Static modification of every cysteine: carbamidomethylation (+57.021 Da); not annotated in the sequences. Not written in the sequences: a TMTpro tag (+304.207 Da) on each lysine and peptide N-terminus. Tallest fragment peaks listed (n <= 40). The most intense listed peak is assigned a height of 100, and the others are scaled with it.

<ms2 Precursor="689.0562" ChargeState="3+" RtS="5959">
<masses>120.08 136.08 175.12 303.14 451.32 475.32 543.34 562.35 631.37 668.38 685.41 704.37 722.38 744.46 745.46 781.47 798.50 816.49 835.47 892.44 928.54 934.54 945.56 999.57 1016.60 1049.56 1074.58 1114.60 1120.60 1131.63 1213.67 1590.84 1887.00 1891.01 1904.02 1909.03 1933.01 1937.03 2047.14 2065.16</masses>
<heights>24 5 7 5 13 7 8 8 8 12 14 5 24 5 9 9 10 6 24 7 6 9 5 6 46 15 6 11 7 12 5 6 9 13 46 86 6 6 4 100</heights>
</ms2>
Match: GISCLVDAFLGISRPR
Match probability: 99%
Calculated monoisotopic mass: 2064.1475 Da | Precursor error: -0.3 ppm | Share of listed intensity explained: 61% | Cleavages seen: 10 of 15 | Protein match: Ral GTPase-activating protein subunit beta (Ralgapb, P86410) | Order taken from the database: G1-I2, G11-P15
Ion assignments:
* 120.08 = imm(F)
* 175.12 = y1
* 475.32 = b2
* 562.35 = b3
* 668.38 = y6-NH3
* 685.41 = y6
* 704.37 = b4-H2O
* 722.38 = b4
* 781.47 = y7-NH3
* 798.50 = y7
* 835.47 = b5
* 928.54 = y8-NH3
* 934.54 = b6
* 945.56 = y8
* 999.57 = y9-NH3
* 1016.60 = y9
* 1049.56 = b7
* 1114.60 = y10-NH3
* 1120.60 = b8
* 1131.63 = y10
* 1213.67 = y11-NH3
* 1590.84 = y14
* 2065.16 = precursor

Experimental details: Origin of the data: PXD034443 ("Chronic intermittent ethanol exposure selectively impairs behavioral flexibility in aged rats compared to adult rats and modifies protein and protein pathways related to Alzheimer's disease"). Source organism: Rattus norvegicus. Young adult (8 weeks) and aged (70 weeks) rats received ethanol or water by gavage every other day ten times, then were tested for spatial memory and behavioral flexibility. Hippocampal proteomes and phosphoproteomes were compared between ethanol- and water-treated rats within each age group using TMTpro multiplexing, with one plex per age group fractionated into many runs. Digest: trypsin. MS instrument: Q Exactive HF.